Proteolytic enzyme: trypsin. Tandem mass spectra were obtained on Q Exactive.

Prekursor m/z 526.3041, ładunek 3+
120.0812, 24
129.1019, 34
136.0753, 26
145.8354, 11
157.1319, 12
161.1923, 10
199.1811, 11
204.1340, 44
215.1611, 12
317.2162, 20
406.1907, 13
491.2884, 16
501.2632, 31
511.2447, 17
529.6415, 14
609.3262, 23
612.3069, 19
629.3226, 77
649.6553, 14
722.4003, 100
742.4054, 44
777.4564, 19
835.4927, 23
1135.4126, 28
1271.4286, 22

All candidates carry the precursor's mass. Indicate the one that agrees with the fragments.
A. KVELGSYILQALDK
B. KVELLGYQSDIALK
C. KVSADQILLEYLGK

Which one? C, KVSADQILLEYLGK. b and y ions matched: 0 for A, 0 for B and 8 for C.

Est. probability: 99%
Ion assignments:
129.1019,y1-H2O
136.0753,Y immonium
204.1340,y2
317.2162,y3
501.2632,b5
609.3262,y5
612.3069,b6-NH3
629.3226,b6
722.4003,y6
742.4054,b7
835.4927,y7